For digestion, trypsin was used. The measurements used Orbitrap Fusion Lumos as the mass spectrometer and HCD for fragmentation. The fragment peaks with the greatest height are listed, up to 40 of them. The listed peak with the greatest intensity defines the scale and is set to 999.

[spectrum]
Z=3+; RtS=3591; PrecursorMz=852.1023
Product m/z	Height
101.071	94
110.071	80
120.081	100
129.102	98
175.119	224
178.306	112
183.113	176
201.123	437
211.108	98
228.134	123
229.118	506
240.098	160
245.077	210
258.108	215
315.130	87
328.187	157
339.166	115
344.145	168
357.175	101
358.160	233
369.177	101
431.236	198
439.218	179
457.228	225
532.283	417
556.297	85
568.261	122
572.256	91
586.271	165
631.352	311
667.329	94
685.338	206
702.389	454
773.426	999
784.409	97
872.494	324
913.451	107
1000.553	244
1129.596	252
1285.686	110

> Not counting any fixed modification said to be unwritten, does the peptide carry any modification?
The answer is no.

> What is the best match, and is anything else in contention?
EVLDEVVEVQEGVEQVAAVTGQAR (confidence 99%)

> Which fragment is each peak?
175.119 = y(1); 431.236 = y(4); 532.283 = y(5); 631.352 = y(6); 702.389 = y(7); 773.426 = y(8); 872.494 = y(9); 1000.553 = y(10); 1129.596 = y(11); 1285.686 = y(13); 229.118 = b(2); 457.228 = b(4); 586.271 = b(5); 685.338 = b(6); 784.409 = b(7); 913.451 = b(8); 556.297 = y(11)-H2O²⁺; 211.108 = b(2)-H2O; 439.218 = b(4)-H2O; 568.261 = b(5)-H2O; 667.329 = b(6)-H2O; 201.123 = a(2); 228.134 = VQ internal; 240.098 = QE-H2O internal; 245.077 = DE internal; 258.108 = QE internal; 315.130 = QEG internal; 328.187 = VLD internal; 339.166 = EVQ-H2O internal; 344.145 = DEV internal; 357.175 = EVQ internal; 358.160 = LDE internal; 101.071 = Imm-Q

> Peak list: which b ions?
b2, b4, b5, b6, b7 and b8.

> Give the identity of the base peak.
The ion y(8) gives the peak at m/z 773.426; it corresponds to the last 8 residues (AAVTGQAR), charge 1+.

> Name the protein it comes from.
PLAC domain-containing protein (O3P69_012224, A0AAW0TD79), residues 138 to 161.